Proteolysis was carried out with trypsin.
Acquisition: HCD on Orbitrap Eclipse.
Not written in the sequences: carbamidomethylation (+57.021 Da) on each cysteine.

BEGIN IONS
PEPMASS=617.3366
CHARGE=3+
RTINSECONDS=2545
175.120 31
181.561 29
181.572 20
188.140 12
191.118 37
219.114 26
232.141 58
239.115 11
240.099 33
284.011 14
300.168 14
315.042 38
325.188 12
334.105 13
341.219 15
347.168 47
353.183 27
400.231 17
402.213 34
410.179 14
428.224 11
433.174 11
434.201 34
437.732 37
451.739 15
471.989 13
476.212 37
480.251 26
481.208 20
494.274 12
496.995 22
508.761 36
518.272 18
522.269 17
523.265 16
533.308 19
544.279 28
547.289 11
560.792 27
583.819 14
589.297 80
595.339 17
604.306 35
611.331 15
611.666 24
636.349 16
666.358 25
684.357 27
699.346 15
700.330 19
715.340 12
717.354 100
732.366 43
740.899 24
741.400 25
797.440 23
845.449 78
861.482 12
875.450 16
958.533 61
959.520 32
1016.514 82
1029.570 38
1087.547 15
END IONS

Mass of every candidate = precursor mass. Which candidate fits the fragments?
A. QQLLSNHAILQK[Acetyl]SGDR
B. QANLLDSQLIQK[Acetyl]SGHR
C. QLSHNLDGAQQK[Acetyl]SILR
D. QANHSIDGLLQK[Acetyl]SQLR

Answer: A, QQLLSNHAILQK[Acetyl]SGDR. The b and y ions that match come to 11 for A, 3 for B, 2 for C and 3 for D.

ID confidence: 0.99
Peaks accounted for:
845.449,y7
958.533,y8
347.168,y3
732.366,y6
1029.570,y9
437.732,b8-H2O 2+
604.306,y5
402.213,b7-H2O 2+
434.201,y4
240.099,b2-NH3
175.120,y1
353.183,b3-NH3
741.400,y13 2+ 13C
666.358,b6-H2O
740.899,y13 2+
611.666,precursor-NH3 3+
797.440,y14 2+
611.331,precursor-H2O 3+
410.179,int(SNHA)
583.819,y10 2+
715.340,y6-NH3
494.274,b9-H2O 2+
239.115,b2-H2O